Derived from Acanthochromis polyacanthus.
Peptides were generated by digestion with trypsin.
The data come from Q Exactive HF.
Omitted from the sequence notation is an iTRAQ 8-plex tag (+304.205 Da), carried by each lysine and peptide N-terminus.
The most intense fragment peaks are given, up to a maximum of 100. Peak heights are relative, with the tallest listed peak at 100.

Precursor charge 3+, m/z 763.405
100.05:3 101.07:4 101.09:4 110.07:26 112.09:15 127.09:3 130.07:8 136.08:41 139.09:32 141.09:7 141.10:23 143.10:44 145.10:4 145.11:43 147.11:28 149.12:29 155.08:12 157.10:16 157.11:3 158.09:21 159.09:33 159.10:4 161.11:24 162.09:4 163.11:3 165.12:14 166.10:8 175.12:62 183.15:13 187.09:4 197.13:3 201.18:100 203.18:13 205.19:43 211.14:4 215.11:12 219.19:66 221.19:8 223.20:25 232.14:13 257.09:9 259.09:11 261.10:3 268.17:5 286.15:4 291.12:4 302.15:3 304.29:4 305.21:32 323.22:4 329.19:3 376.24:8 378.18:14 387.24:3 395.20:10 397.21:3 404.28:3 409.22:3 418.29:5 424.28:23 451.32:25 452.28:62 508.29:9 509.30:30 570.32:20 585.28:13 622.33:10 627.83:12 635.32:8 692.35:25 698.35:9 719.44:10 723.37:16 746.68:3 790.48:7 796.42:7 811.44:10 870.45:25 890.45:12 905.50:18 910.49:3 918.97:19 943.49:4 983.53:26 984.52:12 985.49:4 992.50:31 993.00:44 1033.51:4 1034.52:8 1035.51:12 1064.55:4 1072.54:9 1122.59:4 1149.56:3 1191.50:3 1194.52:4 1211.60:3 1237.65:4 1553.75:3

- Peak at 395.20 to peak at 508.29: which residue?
  A difference of 113.09 is observed; it matches leucine or isoleucine (L/I), residue mass 113.08.

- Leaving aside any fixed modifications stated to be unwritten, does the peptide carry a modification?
  No modifications to list.

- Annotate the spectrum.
  175.12 → y1 +R
232.14 → y2 +G
395.20 → y3 +Y
508.29 → y4 +L
622.33 → y5 +N
723.37 → y6 +T
870.45 → y7 +F
983.53 → y8 +I
570.32 → y9^2+ +R
627.83 → y10^2+ +D
692.35 → y11^2+ +E
890.45 → y15^2+
918.97 → y16^2+ +G
452.28 → b1 +F
509.30 → b2 +G
719.44 → b4 +PL
790.48 → b5 +A
905.50 → b6 +D
1149.56 → b8 +ED
157.11 → y1-H2O
158.09 → y1-NH3
215.11 → y2-NH3
378.18 → y3-NH3
1122.59 → y9-NH3
1237.65 → y10-NH3
424.28 → a1
268.17 → int(GPL)
397.21 → int(PLAD)
112.09 → R-NH3 immonium
136.08 → Y immonium
305.21 → intact tag

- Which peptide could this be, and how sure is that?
  1. FGPLADEDRIFTNLYGR (prob. 99%)

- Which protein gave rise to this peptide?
  NADH dehydrogenase [ubiquinone] flavoprotein 1, mitochondrial (NDUFV1, A0A3Q1G279), residues 88 to 104.

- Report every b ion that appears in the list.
  b1, b2, b4, b5, b6 and b8.

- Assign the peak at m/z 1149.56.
  The annotation at m/z 1149.56 is b8, which stands for the first 8 residues (FGPLADED), charge 1+.